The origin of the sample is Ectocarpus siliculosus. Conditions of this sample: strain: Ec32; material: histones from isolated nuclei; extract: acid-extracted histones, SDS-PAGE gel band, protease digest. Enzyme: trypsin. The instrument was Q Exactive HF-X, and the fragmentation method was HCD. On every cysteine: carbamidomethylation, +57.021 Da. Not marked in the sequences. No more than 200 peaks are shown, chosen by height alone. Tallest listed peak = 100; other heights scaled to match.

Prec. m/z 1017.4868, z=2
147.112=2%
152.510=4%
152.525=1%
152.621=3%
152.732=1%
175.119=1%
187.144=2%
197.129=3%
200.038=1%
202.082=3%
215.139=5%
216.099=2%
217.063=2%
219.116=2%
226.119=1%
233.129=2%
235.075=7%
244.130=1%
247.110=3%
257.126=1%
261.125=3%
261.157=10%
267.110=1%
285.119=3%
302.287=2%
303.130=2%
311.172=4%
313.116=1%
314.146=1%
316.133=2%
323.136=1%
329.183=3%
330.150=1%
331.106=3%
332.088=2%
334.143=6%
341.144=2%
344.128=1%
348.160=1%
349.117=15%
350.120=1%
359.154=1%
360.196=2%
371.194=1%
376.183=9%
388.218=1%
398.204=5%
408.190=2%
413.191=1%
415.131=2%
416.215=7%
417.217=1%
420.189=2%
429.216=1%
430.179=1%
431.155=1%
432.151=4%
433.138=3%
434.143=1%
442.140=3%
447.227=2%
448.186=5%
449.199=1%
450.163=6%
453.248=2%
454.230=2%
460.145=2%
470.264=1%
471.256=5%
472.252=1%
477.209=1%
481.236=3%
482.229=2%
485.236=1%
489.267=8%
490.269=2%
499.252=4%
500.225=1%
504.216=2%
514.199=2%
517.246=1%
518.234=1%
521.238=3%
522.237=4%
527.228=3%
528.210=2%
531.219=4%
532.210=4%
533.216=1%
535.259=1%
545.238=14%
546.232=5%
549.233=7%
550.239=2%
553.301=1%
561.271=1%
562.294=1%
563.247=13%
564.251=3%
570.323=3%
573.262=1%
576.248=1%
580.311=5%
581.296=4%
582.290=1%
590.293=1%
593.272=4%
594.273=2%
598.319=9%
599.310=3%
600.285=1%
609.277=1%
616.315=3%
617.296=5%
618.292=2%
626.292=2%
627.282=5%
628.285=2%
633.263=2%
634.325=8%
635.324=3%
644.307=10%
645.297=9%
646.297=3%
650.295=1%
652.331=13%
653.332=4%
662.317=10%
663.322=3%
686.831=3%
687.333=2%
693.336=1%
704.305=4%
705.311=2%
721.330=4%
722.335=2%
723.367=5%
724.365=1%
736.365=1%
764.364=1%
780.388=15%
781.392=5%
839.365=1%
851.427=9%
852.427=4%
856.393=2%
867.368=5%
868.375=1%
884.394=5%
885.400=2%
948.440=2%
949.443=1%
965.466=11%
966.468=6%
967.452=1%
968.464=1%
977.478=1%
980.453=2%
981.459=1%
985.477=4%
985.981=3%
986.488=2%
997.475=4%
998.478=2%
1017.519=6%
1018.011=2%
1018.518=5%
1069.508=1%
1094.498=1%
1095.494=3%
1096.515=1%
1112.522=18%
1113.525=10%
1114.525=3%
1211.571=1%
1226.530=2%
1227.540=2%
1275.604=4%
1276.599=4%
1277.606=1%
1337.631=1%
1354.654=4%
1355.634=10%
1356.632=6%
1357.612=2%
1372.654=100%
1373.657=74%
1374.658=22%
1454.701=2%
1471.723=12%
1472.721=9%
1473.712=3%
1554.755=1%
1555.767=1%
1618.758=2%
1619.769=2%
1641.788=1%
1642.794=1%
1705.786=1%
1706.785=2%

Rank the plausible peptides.
LTNSM(ox)VPYFNAGAYLDNK
Confidence: 99%

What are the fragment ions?
147.112 y1, 187.144 a2, 197.129 b2-H2O, 202.082 int. NS, 215.139 b2, 216.099 int. TN, 217.063 int. SM(ox)-H2O, 219.116 int. M(ox)V-CO, 233.129 int. PY-CO, 235.075 int. SM(ox), 244.130 y2-NH3, 247.110 int. M(ox)V, 261.125 int. PY, 261.157 y2, 285.119 int. TNS-H2O, 303.130 int. TNS, 311.172 b3-H2O, 314.146 int. NAGA, 316.133 int. SM(ox)V-H2O, 329.183 b3, 331.106 int. NSM(ox)-H2O, 334.143 int. SM(ox)V, 349.117 int. NSM(ox), 350.120 int. NSM(ox) isotope, 359.154 y3-NH3, 376.183 y3, 388.218 a4, 398.204 b4-H2O, 408.190 int. PYF, 416.215 b4, 417.217 b4 isotope, 448.186 int. NSM(ox)V, 450.163 int. TNSM(ox), 471.256 y4-H2O, 489.267 y4, 490.269 y4 isotope, 499.252 b5-CH4SO, 522.237 int. PYFN, 535.259 a5, 545.238 b5-H2O, 563.247 b5, 564.251 b5 isotope, 593.272 int. PYFNA, 594.273 int. PYFNA isotope, 598.319 b6-CH4SO, 634.325 y5-H2O, 635.324 y5-H2O isotope, 644.307 b6-H2O, 645.297 b6-NH3, 646.297 b6-NH3 isotope, 650.295 int. PYFNAG, 652.331 y5, 653.332 y5 isotope, 662.317 b6, 663.322 b6 isotope, 686.831 y12^2+, 687.333 y12^2+ isotope, 723.367 y6, 724.365 y6 isotope, 736.365 y13^2+, 780.388 y7, 781.392 y7 isotope, 851.427 y8, 852.427 y8 isotope, 948.440 y9-NH3, 949.443 y9-NH3 isotope, 965.466 y9, 966.468 y9 isotope, 1069.508 b9, 1275.604 y11, 1276.599 y11 isotope, 1277.606 y11 2nd isotope, 1354.654 y12-H2O, 1355.634 y12-NH3, 1356.632 y12-NH3 isotope, 1372.654 y12, 1373.657 y12 isotope, 1374.658 y12 2nd isotope, 1454.701 y13-NH3, 1471.723 y13, 1472.721 y13 isotope, 1554.755 y14-CH4SO, 1555.767 y14-CH4SO isotope, 1618.758 y14, 1619.769 y14 isotope, 1641.788 y15-CH4SO, 1642.794 y15-CH4SO isotope, 1705.786 y15, 1706.785 y15 isotope

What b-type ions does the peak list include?
b2, b3, b4, b5, b6 and b9.

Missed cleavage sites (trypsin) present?
Missed cleavages: none.

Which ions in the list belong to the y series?
y1, y2, y3, y4, y5, y6, y7, y8, y9, y11, y12, y13, y14 and y15.

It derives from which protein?
H/ACA ribonucleoprotein complex subunit (Esi_0112_0078, D8LD14), residues 60 to 77.